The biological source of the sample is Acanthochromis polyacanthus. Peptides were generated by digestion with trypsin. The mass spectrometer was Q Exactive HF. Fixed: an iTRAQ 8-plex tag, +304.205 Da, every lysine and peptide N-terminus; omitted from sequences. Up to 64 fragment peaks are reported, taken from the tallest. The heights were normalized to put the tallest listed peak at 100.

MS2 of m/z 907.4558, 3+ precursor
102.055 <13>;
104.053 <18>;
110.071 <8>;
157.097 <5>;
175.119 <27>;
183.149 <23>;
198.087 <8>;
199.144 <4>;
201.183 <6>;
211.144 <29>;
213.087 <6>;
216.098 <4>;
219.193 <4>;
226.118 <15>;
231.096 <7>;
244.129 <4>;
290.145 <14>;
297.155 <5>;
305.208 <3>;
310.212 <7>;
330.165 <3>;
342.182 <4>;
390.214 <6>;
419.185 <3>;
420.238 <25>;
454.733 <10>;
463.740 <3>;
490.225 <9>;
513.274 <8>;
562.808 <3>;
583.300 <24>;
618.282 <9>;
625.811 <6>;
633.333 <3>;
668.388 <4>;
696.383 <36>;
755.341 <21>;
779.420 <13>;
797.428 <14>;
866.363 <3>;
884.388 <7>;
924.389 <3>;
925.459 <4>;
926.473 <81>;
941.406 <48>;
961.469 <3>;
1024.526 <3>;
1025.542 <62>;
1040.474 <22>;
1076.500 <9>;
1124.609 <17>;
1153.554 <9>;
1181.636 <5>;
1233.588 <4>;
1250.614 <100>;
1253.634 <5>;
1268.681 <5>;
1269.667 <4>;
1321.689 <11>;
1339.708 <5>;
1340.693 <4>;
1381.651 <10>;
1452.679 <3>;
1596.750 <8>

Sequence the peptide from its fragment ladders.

With m/z 907.4558 and charge 3+, the precursor has a neutral mass of 2719.346 Da.

Starting from water plus a proton (19.018), the y series reads from the C-terminus:
y1 175.119: +156.101 = R
y2 290.145: +115.026 = D
y3 419.185: +129.040 = E
y4 490.225: +71.040 = A
y5 618.282: +128.057 = Q
y6 755.341: +137.059 = H
y7 884.388: +129.047 = E
y8 941.406: +57.018 = G
y9 1040.474: +99.068 = V
y10 1153.554: +113.080 = L/I
y11 1250.614: +97.060 = P
y12 1381.651: +131.037 = M
y13 1452.679: +71.028 = A
y15 1596.750: +144.071 = a gap that fits G + S (order open)
Final y -> MH+: 1123.60 = a gap, not read here

Take a proton (1.007) as the start and read the b series from the N-terminus:
b1 420.238: +419.231 = D with the terminal +304.21
b2 583.300: +163.062 = Y
b3 696.383: +113.083 = L/I
b4 797.428: +101.045 = T
b5 926.473: +129.045 = E
b6 1025.542: +99.069 = V
b7 1124.609: +99.067 = V
b8 1181.636: +57.027 = G
b9 1268.681: +87.045 = S
b10 1339.708: +71.027 = A

For the matched peptide, DYITEVVGSAMPLVGEHQAEDR, the calculated mass is 2719.343 Da. The mass differences alone cannot distinguish L from I.

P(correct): 0.99
Assignments: 102.055 (imm(E)) | 104.053 (imm(M)) | 110.071 (imm(H)) | 157.097 (internal-VG) | 175.119 (y_1) | 183.149 (internal-PL-CO) | 198.087 (internal-GSA-H2O) | 199.144 (internal-VV) | 211.144 (internal-PL) | 213.087 (internal-TE-H2O) | 216.098 (internal-GSA) | 226.118 (internal-VGS-H2O) | 231.096 (internal-TE) | 244.129 (internal-VGS) | 290.145 (y_2) | 310.212 (internal-PLV) | 330.165 (internal-TEV) | 342.182 (internal-MPL) | 419.185 (y_3) | 420.238 (b_1) | 490.225 (y_4) | 583.300 (b_2) | 618.282 (y_5) | 625.811 (y_11 2+) | 633.333 (internal-PLVGEH) | 668.388 (a_3) | 696.383 (b_3) | 755.341 (y_6) | 779.420 (b_4-H2O) | 797.428 (b_4) | 866.363 (y_7-H2O) | 884.388 (y_7) | 924.389 (y_8-NH3) | 926.473 (b_5) | 941.406 (y_8) | 1025.542 (b_6) | 1040.474 (y_9) | 1124.609 (b_7) | 1153.554 (y_10) | 1181.636 (b_8) | 1233.588 (y_11-NH3) | 1250.614 (y_11) | 1268.681 (b_9) | 1321.689 (b_10-H2O) | 1339.708 (b_10) | 1381.651 (y_12) | 1452.679 (y_13) | 1596.750 (y_15)